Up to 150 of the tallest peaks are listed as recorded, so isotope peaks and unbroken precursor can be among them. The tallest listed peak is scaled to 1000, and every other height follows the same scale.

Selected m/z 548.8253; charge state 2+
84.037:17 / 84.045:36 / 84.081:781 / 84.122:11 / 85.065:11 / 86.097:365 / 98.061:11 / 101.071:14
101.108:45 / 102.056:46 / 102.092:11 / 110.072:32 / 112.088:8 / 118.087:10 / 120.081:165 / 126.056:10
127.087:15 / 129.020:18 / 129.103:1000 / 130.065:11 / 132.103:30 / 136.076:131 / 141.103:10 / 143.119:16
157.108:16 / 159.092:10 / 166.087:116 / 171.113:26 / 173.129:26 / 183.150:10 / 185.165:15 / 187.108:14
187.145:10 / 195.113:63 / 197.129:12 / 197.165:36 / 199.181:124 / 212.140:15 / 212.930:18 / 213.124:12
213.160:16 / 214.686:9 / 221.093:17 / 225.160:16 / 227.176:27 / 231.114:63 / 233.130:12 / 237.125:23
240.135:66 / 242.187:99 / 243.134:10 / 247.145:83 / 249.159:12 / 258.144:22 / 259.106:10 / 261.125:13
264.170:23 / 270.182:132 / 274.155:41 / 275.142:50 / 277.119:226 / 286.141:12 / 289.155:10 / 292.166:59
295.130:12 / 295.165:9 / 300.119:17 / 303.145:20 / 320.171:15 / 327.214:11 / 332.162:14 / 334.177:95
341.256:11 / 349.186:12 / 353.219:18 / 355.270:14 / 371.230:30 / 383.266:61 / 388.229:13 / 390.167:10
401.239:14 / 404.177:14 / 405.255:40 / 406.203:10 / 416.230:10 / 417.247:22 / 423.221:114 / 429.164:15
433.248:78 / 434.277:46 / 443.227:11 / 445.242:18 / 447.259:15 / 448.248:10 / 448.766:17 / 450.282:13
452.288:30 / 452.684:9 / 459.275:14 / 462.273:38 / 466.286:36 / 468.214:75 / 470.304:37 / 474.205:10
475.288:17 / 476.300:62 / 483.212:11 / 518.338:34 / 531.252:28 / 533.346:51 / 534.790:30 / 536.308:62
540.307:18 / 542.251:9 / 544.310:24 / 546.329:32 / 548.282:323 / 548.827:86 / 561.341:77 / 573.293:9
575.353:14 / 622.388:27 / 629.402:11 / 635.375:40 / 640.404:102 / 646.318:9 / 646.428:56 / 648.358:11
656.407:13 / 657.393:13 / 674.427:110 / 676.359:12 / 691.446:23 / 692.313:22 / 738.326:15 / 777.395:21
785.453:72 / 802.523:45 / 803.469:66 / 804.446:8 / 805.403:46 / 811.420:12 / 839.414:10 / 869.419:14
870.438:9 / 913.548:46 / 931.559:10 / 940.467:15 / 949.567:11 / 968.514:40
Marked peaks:
y1: 166.087
y2: 295.130
y3: 423.221
y4: 536.308
y5: 635.375
b2: 292.166
b3: 349.186
b4: 462.273
b5: 561.341
b6: 674.427
b7: 802.523
b8: 931.559
b8++: 466.286
y2-H2O: 277.119
y3-NH3: 406.203
b2-H2O: 274.155
b2-NH3: 275.142
b3-NH3: 332.162
b4-NH3: 445.242
b5-NH3: 544.310
b6-H2O: 656.407
b6-NH3: 657.393
b8-H2O: 913.548
a1: 101.108
a2: 264.170
a4: 434.277
a5: 533.346
a6: 646.428
parent-NH3++: 540.307
parent++: 548.827
internal GIV: 270.182
internal YGI: 334.177
internal VLK: 341.256
internal LKE-H2O: 353.219
internal LKE: 371.230
internal GIVL: 383.266
internal YGIV: 433.248
imm(E-H2O): 84.045
imm(K-NH3): 84.081
imm(L/I): 86.097
imm(E): 102.056
imm(F): 120.081
imm(Y): 136.076
Peptide call: KYGIVLKEF (99%)
Mods: none | Calculated monoisotopic mass: 1095.6328 Da | Explained intensity: 48% | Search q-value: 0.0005 | Protein: General transcription factor IIF subunit 1 (GTF2F1, P35269) | Residues: 83-91 | Organism: Homo sapiens | Order taken from the database: K1-Y2

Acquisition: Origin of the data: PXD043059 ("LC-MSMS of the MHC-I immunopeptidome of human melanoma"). The sample is from Homo sapiens. The sample: extract: MHC class I immunoprecipitated peptides. Sample preparation did not include digestion with a protease. Data acquired on orbitrap.